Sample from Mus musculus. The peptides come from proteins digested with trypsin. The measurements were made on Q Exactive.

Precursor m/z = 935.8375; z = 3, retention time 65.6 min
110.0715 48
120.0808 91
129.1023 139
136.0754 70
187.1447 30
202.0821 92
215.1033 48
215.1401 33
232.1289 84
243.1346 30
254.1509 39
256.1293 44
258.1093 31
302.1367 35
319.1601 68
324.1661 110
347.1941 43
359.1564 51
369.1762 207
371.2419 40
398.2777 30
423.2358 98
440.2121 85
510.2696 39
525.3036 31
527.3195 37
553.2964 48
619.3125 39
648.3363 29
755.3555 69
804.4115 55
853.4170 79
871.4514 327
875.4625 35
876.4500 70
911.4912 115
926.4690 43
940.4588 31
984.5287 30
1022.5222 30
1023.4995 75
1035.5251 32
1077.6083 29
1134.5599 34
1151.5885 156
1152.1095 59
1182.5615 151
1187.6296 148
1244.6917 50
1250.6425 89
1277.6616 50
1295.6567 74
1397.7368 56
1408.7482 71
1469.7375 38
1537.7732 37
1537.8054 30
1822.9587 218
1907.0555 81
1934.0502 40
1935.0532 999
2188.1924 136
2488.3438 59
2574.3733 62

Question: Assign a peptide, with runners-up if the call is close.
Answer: VSHVSTGGGASLELLEGKVLPGVDALSNV
Estimated confidence: 0.99

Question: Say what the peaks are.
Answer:
b20: 1935.0532
y9: 871.4514
internal-PGVD: 369.1762
b13: 1182.5615
b25^2: 1187.6296
b23: 2188.1924
b19^2: 911.4912
b3: 324.1661
b4: 423.2358
internal-SN: 202.0821
internal-PGVDA: 440.2121
y2: 232.1289
a20: 1907.0555
b10: 853.4170
b14: 1295.6567
b15: 1408.7482
y3: 319.1601
b27: 2574.3733
b24^2: 1152.1095
y14: 1397.7368
b14-H2O: 1277.6616
y2-NH3: 215.1033
H immonium: 110.0715
internal-PGVDAL: 553.2964
internal-PGV: 254.1509
b5: 510.2696
b16: 1537.7732
y3-NH3: 302.1367
internal-LE-CO: 215.1401
b12-H2O: 1035.5251
b11: 940.4588
internal-LE: 243.1346
internal-GKVL: 398.2777
y10: 984.5287
b14^2: 648.3363

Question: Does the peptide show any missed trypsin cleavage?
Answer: It contains 1, located after K18.

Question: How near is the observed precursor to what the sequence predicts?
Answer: The m/z should be 935.8379 in theory, so the error is -0.5 ppm.